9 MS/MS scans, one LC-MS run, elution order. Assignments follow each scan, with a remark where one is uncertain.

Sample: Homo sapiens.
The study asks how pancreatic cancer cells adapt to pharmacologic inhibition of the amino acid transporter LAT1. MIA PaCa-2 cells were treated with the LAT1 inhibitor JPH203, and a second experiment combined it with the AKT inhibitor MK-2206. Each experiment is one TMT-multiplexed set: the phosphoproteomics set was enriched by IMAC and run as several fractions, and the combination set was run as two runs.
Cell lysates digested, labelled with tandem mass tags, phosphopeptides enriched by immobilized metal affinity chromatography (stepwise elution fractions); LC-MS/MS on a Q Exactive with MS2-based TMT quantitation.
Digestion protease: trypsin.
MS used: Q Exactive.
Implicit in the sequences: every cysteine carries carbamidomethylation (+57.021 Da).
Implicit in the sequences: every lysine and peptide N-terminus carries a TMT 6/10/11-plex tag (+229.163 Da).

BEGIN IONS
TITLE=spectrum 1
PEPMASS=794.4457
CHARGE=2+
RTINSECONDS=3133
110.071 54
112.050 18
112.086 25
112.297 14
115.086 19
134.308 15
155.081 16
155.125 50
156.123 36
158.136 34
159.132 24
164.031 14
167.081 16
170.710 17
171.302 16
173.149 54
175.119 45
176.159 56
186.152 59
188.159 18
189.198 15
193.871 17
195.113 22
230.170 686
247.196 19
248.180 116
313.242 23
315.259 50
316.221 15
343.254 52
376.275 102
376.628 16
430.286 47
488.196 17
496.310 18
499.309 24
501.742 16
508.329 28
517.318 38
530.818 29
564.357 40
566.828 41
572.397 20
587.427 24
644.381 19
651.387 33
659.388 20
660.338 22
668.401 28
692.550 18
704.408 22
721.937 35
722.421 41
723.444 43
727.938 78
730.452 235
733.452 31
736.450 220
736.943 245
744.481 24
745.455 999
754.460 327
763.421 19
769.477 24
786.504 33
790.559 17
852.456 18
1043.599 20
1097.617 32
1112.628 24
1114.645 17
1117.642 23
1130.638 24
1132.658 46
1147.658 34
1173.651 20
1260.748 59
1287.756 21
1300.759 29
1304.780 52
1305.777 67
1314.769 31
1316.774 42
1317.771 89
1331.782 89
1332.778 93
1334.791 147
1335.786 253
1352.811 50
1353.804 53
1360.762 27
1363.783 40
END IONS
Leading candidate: LSSLRAS(ph)TSK
Estimated probability: 0.80
Not ruled out: LSS(ph)LRASTSK (prob. 0.15)
Peak annotations, taking the likeliest candidate: prec-H3PO4++ (745.455); intact tag (230.170); y1 (376.275); b1 (343.254); a1 (315.259); b2 (430.286); y3 (564.357); b3 (517.318); y9-H3PO4 (1147.658); b5 (786.504); y8-H3PO4++ (530.818); imm. R-NH3 (112.086); b5-NH3 (769.477); b3-H2O (499.309); y5-H3PO4 (704.408); b9-H3PO4 (1114.645)

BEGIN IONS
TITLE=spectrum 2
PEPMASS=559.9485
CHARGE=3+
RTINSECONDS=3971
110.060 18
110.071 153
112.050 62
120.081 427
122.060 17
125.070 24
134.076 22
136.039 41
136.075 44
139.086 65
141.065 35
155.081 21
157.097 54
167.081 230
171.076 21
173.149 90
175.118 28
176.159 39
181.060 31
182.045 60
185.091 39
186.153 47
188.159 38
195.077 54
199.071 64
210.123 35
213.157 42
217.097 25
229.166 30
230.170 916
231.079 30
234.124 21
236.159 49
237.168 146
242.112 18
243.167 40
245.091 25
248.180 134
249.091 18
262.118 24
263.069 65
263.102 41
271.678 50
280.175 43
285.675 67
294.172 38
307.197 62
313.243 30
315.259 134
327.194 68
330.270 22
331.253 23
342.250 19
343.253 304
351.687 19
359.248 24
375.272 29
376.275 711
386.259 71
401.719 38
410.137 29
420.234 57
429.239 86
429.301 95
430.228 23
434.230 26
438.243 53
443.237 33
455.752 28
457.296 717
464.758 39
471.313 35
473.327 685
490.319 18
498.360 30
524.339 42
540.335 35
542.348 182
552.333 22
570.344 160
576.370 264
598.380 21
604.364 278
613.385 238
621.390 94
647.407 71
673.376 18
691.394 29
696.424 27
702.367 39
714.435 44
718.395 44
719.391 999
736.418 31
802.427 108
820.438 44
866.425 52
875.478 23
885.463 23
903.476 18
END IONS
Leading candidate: LNFDM(ox)TAS(ph)PK
Estimated probability: 0.99
Not ruled out: none close
Formula: C65[13C]8H119N14[15N]2O24PS; Bonds covered: 7 of 9; Residues whose order the peaks leave open: T6-S8
Peak annotations: b4 (719.391); intact tag (230.170); b2 (457.296); y1 (376.275); y2 (473.327); imm. F (120.081); b1 (343.253); b3 (604.364); a3 (576.370); y4-H3PO4 (613.385); y3-H3PO4 (542.348); y2++ (237.168); a1 (315.259); b5-CH4SO (802.427); a2 (429.301); internal DM(ox) (263.069); y4-H3PO4++ (307.197); b5 (866.425); y3-H3PO4++ (271.678); y5-H3PO4 (714.435); internal FD (263.102); b4-NH3 (702.367); internal M(ox)T-H2O (231.079); a4 (691.394); internal FDM(ox) (410.137); y1-NH3 (359.248); internal NF (262.118); internal NF-CO (234.124); b6-CH4SO (903.476); internal M(ox)T (249.091)

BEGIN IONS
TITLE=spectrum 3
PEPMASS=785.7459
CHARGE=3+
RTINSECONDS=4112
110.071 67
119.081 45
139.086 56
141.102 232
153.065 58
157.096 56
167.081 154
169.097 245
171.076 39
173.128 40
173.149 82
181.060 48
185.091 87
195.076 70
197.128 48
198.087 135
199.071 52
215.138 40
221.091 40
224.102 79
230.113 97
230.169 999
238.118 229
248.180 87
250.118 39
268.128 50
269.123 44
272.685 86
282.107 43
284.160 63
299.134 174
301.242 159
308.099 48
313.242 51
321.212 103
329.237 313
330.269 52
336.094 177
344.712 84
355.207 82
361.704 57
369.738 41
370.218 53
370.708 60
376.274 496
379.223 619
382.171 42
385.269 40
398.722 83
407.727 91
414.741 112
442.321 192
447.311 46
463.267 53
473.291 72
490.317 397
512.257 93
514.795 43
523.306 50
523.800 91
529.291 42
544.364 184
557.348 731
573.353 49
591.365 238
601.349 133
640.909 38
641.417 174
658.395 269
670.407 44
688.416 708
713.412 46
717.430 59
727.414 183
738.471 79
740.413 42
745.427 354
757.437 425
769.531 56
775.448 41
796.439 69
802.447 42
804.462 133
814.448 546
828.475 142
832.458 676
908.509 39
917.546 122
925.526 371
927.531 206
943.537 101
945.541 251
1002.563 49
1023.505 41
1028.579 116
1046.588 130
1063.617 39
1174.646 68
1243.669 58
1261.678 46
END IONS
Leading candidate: VLDTSSLTQSAPAS(ph)PTNK
Estimated probability: 0.99
Not ruled out: none close
Formula: C92[13C]8H170N23[15N]2O37P; Bonds covered: 15 of 17; Residues whose order the peaks leave open: P12-S14
Peak annotations: intact tag (230.169); b3 (557.348); y4 (688.416); b6 (832.458); y5-H3PO4++ (379.223); b6-H2O (814.448); y1 (376.274); y5-H3PO4 (757.437); y2 (490.317); y7-H3PO4 (925.526); b5 (745.427); b1 (329.237); b4 (658.395); b7 (945.541); internal AP (169.097); y3 (591.365); internal AP-CO (141.102); b7-H2O (927.531); b2 (442.321); b5-H2O (727.414); internal PAS(ph) (336.094); a1 (301.242); y6-H3PO4 (828.475); a6 (804.462); b8 (1046.588); a7 (917.546); b8-H2O (1028.579); y6-H3PO4++ (414.741); internal TQ (230.113); y7++ (512.257); y4++ (344.712); y2-NH3 (473.291); b9 (1174.646); a5 (717.430); b10-H2O (1243.669); y7-H3PO4++ (463.267); y3-H2O (573.353); internal LT-H2O (197.128); b10 (1261.678); y4-H2O (670.407); y7 (1023.505); internal LT (215.138)

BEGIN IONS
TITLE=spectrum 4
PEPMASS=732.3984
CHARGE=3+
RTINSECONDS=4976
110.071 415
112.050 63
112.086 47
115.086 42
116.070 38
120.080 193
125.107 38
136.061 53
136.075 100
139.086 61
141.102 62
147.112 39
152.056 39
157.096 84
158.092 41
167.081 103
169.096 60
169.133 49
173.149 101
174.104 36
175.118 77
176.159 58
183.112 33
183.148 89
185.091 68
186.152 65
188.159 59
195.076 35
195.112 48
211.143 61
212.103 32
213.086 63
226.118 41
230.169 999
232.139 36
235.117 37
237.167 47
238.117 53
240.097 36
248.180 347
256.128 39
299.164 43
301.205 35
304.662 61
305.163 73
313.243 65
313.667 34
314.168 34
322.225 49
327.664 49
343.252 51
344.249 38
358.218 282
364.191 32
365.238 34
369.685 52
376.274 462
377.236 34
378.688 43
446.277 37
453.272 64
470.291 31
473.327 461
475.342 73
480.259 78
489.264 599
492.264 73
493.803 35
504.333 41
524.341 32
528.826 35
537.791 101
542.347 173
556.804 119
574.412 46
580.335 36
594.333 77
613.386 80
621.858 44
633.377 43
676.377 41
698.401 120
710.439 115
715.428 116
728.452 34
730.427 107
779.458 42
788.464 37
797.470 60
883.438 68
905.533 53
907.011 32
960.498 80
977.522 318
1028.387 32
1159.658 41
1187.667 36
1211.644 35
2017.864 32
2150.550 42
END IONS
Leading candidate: RTLDFDPLLSPAS(ph)PK
Estimated probability: 0.75
Not ruled out: RTLDFDPLLS(ph)PASPK (prob. 0.25)
Peak annotations, taking the likeliest candidate: intact tag (230.169); b6++ (489.264); y1 (376.274); y2 (473.327); b6 (977.522); b4++ (358.218); imm. F (120.080); y3-H3PO4 (542.347); b4-NH3 (698.401); b4 (715.428); y5-H3PO4 (710.439); b7++ (537.791); y4-H3PO4 (613.386); b6-NH3 (960.498); b6-H2O++ (480.259); b8++ (594.333); y6-H3PO4 (797.470); internal SPA-H2O (238.117); imm. R-NH3 (112.086); y2++ (237.167); a8 (1159.658); internal SPA (256.128); b8 (1187.667); b2-NH3 (470.291)

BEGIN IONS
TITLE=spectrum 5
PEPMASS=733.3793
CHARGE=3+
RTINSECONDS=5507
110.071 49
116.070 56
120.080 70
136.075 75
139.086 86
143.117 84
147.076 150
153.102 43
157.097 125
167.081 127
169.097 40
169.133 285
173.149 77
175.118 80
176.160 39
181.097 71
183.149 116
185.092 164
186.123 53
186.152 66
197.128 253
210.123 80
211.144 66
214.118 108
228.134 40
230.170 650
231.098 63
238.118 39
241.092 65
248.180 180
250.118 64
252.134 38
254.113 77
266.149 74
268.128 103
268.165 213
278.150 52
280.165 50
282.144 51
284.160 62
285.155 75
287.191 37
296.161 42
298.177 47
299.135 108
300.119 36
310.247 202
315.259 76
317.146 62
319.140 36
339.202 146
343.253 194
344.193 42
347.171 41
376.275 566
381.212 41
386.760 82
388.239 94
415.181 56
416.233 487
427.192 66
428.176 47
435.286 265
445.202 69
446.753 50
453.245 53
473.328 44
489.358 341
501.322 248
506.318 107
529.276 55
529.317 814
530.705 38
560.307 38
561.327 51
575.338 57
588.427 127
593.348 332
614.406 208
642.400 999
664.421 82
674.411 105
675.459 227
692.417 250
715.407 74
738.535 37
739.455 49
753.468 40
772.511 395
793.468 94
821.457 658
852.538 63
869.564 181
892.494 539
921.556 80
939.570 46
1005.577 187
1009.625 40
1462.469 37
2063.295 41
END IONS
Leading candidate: IYSVEALPVAAVNVQS(ph)TQ
Estimated probability: 0.95
Not ruled out: IYSVEALPVAAVNVQST(ph)Q (prob. 0.05)
Formula: C92[13C]4H158N22[15N]O33P; Bonds covered: 8 of 17; Residues whose order the peaks leave open: P8-T17
Peak annotations, taking the likeliest candidate: b5 (821.457); intact tag (230.170); b6 (892.494); b3 (593.348); b4 (692.417); internal PVA (268.165); b1 (343.253); b7 (1005.577); y1 (147.076); internal PVAA (339.202); b2 (506.318); b4-H2O (674.411); a5 (793.468); a4 (664.421); a1 (315.259); internal AVN (285.155); imm. Y (136.075); y4-H3PO4 (445.202); y2-NH3 (231.098); y3-H3PO4 (317.146); b3-H2O (575.338)

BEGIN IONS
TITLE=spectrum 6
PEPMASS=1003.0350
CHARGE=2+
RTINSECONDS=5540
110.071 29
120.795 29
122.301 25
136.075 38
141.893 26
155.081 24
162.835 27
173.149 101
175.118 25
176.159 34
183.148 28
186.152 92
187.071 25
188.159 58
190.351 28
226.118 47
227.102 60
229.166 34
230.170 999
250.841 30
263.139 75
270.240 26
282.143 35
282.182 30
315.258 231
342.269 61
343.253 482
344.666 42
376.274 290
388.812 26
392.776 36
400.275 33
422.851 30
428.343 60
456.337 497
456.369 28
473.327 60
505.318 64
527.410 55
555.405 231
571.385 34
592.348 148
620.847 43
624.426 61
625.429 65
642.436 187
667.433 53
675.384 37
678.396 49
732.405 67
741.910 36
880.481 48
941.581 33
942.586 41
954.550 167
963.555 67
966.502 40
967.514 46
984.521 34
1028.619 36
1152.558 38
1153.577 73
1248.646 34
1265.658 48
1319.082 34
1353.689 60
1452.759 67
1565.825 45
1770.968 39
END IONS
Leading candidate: ILVSIGESFGT(ph)SEK
Estimated probability: 0.95
Not ruled out: none close
Formula: C81[13C]8H148N17[15N]2O30P; Bonds covered: 9 of 13; Residues whose order the peaks leave open: I5-E7, F9-T11
Peak annotations: intact tag (230.170); b2 (456.337); b1 (343.253); y1 (376.274); a1 (315.258); b3 (555.405); b4 (642.436); y3 (592.348); y5-H3PO4 (732.405); y2 (505.318); b4-H2O (624.426); a2 (428.343); a3 (527.410); y10-H3PO4 (1265.658); y7-H3PO4 isotope (967.514); y7-H3PO4 (966.502); y4-H3PO4 (675.384); b8 (1028.619); b7 (941.581); internal GE (187.071)

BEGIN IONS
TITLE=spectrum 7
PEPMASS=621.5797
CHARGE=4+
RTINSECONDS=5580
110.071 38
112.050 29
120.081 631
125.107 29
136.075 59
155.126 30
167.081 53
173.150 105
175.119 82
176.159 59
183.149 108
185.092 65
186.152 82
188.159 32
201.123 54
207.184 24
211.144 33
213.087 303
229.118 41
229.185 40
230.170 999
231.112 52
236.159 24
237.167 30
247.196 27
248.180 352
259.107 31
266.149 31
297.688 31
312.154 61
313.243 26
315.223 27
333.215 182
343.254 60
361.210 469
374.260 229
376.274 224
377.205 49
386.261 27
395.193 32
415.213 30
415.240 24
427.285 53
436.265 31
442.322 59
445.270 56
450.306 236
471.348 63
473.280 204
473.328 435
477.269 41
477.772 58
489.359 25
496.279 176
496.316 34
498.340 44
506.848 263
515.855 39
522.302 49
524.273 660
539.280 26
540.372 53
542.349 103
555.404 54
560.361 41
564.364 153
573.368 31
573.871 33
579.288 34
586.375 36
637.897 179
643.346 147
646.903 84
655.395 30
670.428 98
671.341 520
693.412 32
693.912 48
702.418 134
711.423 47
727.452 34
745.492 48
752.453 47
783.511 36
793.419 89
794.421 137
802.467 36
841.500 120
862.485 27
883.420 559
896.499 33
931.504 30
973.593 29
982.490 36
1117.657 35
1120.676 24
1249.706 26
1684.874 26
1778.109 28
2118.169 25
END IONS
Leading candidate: MYFPDVEFDIKS(ph)PK
Estimated probability: 0.99
Not ruled out: none close
Formula: C105[13C]12H179N19[15N]3O32PS; Bonds covered: 7 of 13; Residues whose order the peaks leave open: P4-D5, E7-S12
Peak annotations: intact tag (230.170); b2 (524.273); imm. F (120.081); b5 (883.420); b3 (671.341); b1 (361.210); y2 (473.328); internal PD (213.087); y5-H3PO4++ (506.848); y4-H3PO4++ (450.306); y1 (376.274); a1 (333.215); y7-H3PO4++ (637.897); a2 (496.279); y6-H3PO4++ (564.364); a3 (643.346); y8-H3PO4++ (702.418); y3-H3PO4 (542.349); internal PD-CO (185.092); internal IK (471.348); y3-NH3++ (312.154); imm. Y (136.075); internal VE-CO (201.123); internal VE (229.118); internal DIK (586.375); b6 (982.490); y2++ (237.167)

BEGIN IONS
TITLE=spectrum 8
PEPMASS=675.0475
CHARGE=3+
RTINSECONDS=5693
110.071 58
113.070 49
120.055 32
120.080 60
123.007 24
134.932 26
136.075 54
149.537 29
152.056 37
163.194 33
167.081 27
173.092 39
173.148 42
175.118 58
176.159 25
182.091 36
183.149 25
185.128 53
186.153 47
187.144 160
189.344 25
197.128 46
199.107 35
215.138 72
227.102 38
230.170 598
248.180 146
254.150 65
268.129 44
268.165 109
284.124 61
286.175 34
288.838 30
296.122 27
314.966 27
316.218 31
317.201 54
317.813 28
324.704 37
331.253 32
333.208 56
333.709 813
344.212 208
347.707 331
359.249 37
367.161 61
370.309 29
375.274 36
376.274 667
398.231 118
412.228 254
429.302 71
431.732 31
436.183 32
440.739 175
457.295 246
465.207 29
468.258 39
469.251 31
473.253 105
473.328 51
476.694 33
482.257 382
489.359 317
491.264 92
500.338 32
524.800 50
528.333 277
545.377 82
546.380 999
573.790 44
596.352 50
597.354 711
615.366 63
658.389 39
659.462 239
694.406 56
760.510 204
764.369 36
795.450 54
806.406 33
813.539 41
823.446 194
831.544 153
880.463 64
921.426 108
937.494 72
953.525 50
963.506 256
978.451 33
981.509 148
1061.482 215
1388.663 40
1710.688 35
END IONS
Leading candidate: NLAS(ph)PEGTLATLGLK
Estimated probability: 0.99
Not ruled out: none close
Formula: C81[13C]8H154N19[15N]2O29P; Bonds covered: 11 of 14; Residues whose order the peaks leave open: S4-E6, T8-L9
Peak annotations: y3 (546.380); b4-H3PO4 (597.354); y1 (376.274); intact tag (230.170); y2 (489.359); b3 (528.333); b2 (457.295); y4 (659.462); b8-H2O (1061.482); b1 (344.212); y5 (760.510); b6-H3PO4 (823.446); internal TL-CO (187.144); y6 (831.544); b8-H3PO4 (981.509); internal TLA-H2O (268.165); b6 (921.426); internal TL (215.138); a2 (429.302); b7-H3PO4 (880.463); internal PEG (284.124); b5-H3PO4 (694.406); internal LA (185.128); internal TL-H2O (197.128); y6-H2O (813.539); internal AT (173.092); internal PE (227.102); y1-NH3 (359.249); internal PE-CO (199.107); internal TLA (286.175); b7 (978.451); a3 (500.338); a1 (316.218)

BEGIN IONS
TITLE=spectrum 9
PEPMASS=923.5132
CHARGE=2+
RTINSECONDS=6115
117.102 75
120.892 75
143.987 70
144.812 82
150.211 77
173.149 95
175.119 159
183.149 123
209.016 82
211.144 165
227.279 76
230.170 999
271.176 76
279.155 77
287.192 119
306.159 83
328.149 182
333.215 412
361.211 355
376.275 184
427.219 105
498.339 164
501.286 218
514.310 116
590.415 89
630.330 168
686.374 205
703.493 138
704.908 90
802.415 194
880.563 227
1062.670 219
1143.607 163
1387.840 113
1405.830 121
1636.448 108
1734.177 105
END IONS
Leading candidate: MPLDLS(ph)PLATPIIR
Estimated probability: 0.90
Not ruled out: none close
Formula: C78[13C]4H142N18[15N]O24PS; Bonds covered: 5 of 13; Residues whose order the peaks leave open: P2-D4, L5-S6, P7-T10, P11-I13
Peak annotations: intact tag (230.170); a1 (333.215); b1 (361.211); y8 (880.563); y10-H3PO4 (1062.670); b4 (686.374); y4 (498.339); y10-NH3 (1143.607); y1 (175.119); y13-H3PO4 (1387.840); y2-NH3 (271.176)